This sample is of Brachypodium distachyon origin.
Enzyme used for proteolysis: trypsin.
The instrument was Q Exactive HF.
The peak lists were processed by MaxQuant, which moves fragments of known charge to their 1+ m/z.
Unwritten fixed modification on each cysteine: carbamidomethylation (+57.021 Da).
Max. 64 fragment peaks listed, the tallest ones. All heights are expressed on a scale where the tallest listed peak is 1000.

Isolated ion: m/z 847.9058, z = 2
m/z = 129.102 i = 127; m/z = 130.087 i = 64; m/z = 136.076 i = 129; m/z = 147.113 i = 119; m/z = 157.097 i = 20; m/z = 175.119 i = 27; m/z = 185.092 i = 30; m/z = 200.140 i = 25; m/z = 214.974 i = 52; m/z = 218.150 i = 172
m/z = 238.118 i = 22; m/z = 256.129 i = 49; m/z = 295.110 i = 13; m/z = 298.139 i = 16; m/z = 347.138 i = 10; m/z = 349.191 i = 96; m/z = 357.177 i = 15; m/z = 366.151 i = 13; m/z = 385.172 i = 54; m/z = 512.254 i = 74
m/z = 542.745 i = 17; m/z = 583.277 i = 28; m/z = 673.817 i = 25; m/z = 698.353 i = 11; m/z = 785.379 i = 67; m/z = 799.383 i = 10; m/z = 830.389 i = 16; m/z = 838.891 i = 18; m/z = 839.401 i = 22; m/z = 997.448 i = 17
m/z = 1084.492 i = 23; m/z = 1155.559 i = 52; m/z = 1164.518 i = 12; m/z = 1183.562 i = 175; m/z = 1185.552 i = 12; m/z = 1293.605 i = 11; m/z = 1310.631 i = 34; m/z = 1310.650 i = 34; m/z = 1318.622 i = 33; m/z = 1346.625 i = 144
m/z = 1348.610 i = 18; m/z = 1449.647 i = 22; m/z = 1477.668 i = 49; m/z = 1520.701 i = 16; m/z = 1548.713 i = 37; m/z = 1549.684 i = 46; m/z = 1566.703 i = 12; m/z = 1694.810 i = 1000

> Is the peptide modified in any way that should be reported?
No, none.

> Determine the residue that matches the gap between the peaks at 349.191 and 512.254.
The difference is 163.063, which corresponds to tyrosine (Y), residue mass 163.063.

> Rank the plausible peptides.
1. SPAEPTREESVYMAK	95%

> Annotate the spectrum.
147.113 (y1); 218.150 (y2); 349.191 (y3); 512.254 (y4); 698.353 (y6); 1310.650 (y11); 185.092 (b2); 256.129 (b3); 385.172 (b4); 583.277 (b6); 1084.492 (b10); 542.745 (b10++); 1183.562 (b11); 1346.625 (b12); 673.817 (b12++); 1477.668 (b13); 1548.713 (b14); 129.102 (y1-H2O); 130.087 (y1-NH3); 200.140 (y2-H2O); 1293.605 (y11-NH3); 238.118 (b3-H2O); 157.097 (a2); 357.177 (a4); 1155.559 (a11); 1318.622 (a12); 1520.701 (a14); 839.401 (parent-NH3++); 1694.810 (parent); 295.110 (internal YM); 298.139 (internal PAE); 366.151 (internal YMA); 136.076 (immonium Y)

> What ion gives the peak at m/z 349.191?
What appears at m/z 349.191 is y3, namely the last 3 residues (MAK), charge 1+.

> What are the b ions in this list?
b2, b3, b4, b6, b10, b11, b12, b13 and b14.